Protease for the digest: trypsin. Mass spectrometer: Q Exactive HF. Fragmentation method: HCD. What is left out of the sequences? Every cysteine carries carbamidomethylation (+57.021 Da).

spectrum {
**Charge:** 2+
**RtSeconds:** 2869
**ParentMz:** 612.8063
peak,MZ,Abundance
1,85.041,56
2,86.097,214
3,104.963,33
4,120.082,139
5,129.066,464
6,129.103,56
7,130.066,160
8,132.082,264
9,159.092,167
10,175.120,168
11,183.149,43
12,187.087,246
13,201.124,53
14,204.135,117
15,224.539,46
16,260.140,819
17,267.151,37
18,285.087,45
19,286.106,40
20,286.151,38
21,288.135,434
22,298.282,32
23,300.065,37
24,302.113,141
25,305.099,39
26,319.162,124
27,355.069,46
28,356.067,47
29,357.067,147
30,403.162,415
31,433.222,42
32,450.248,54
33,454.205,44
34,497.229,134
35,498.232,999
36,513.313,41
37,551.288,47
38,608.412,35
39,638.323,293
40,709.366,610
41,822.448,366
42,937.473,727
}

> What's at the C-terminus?
It is arginine (R).

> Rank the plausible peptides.
TWDIASTFQR
Confidence: 0.99
Runners-up: none found

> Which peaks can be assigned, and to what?
* 498.232 = b4-H2O
* 260.140 = a2
* 937.473 = y8
* 709.366 = y6
* 288.135 = b2
* 403.162 = b3
* 822.448 = y7
* 638.323 = y5
* 86.097 = imm L/I
* 175.120 = y1
* 159.092 = imm W
* 302.113 = int. WD
* 120.082 = imm F
* 450.248 = y3
* 551.288 = y4
* 433.222 = y3-NH3
* 286.151 = y2-NH3

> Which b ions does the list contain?
b2 and b3.